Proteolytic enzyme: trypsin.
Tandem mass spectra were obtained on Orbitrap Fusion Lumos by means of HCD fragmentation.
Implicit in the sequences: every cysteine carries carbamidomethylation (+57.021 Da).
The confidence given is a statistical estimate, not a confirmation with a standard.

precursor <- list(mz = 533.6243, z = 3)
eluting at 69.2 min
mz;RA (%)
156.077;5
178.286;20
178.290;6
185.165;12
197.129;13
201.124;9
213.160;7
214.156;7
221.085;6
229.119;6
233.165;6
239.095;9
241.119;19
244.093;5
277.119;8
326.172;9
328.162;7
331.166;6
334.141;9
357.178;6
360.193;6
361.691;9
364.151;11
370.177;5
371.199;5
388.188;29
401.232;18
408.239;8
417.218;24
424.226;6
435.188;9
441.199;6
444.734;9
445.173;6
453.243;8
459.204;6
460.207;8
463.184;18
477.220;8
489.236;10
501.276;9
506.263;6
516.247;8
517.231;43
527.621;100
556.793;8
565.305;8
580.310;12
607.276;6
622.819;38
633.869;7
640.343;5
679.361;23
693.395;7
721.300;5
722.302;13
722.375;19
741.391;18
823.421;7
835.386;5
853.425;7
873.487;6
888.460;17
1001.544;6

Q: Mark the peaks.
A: y5 = 640.343, y6 +T = 741.391, y6++ = 371.199, y7 +F = 888.460, y7++ = 444.734, y8 +L = 1001.544, y8++ = 501.276, y9++ +Q = 565.305, y10++ +D = 622.819, y11++ +L = 679.361, y11+++ = 453.243, y9-NH3++ = 556.793, b5-H2O = 580.310, b6-H2O = 693.395, a2 = 214.156, precursor-H2O+++ = 527.621, int LDQ = 357.178

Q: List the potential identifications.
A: QLLDQLFTEHQVK, secure, 99%